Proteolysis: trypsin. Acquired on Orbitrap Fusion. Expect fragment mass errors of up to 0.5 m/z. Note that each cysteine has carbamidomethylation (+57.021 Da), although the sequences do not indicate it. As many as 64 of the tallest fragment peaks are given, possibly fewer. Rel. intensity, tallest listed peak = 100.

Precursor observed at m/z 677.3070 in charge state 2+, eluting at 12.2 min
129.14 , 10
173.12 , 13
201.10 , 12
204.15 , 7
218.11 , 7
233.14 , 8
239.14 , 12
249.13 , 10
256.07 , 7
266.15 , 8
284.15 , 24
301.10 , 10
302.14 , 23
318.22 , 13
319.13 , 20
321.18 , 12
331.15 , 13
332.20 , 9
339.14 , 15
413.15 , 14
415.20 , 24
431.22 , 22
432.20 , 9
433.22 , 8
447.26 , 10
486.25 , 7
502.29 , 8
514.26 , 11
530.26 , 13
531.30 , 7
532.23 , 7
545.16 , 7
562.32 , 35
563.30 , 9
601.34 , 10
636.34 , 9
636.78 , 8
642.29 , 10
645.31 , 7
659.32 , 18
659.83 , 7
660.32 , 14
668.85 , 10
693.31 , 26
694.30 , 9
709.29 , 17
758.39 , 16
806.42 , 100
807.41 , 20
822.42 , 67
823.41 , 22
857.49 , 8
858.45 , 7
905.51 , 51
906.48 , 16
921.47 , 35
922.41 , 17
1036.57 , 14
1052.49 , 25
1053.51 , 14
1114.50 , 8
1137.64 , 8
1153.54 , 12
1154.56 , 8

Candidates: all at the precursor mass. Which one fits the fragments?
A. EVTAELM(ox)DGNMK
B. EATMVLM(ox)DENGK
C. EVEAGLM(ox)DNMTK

Answer B: EATMVLM(ox)DENGK. Matching the b and y ions to the spectrum gives 4 for A, 15 for B and 2 for C.

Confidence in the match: 0.95
Identified fragments: y7 822.42 | y8 921.47 | y5 562.32 | y9 1052.49 | b3-H2O 284.15 | b4-H2O 415.20 | b3 302.14 | y7 isotope 823.41 | y8 isotope 922.41 | y6 709.29 | y9 isotope 1053.51 | b9 1036.57 | y3 318.22 | a2 173.12 | y10 1153.54 | b2 201.10 | b5-H2O 514.26 | y4 447.26 | y1-H2O 129.14 | y5 isotope 563.30 | y10 isotope 1154.56 | b4 433.22 | y2 204.15 | b6 645.31 | y5-NH3 545.16 | b5 532.23